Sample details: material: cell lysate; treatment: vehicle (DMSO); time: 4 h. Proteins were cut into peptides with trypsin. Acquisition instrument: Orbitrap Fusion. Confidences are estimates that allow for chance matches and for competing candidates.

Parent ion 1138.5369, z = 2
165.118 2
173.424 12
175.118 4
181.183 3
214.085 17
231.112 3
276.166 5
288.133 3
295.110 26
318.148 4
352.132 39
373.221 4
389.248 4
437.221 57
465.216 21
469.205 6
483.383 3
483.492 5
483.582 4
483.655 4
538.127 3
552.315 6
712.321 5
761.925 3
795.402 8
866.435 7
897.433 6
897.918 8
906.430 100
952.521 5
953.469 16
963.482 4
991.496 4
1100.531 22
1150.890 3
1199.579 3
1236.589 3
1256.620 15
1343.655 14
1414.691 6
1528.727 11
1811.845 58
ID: FM(+15.99)GIPGENASGVFSANEYLTR
Confidence: 0.99
Formula: C100H150N26O33S
Theoretical neutral mass: 2275.0579 Da
Precursor error: +0.6 ppm
Matched intensity: 84%
Order taken from the database: F1-M2, P5-E7, G11-V12, N16-E17
Annotated peaks:
* 175.12 = y1+
* 231.11 = b2-CH4SO+
* 276.17 = y2+
* 288.13 = b3-CH4SO+
* 295.11 = b2+
* 318.15 = int M(+15.99)GI
* 352.13 = b3+
* 389.25 = y3+
* 437.22 = a4+
* 465.22 = b4+
* 469.21 = int PGENA
* 552.32 = y4+
* 795.40 = y6+
* 866.44 = y7+
* 897.43 = y17-H2O++
* 897.92 = y17-NH3++
* 906.43 = y17++
* 953.47 = y8+
* 991.50 = y19++
* 1100.53 = y9+
* 1256.62 = y11+
* 1343.66 = y12+
* 1414.69 = y13+
* 1528.73 = y14+
* 1811.85 = y17+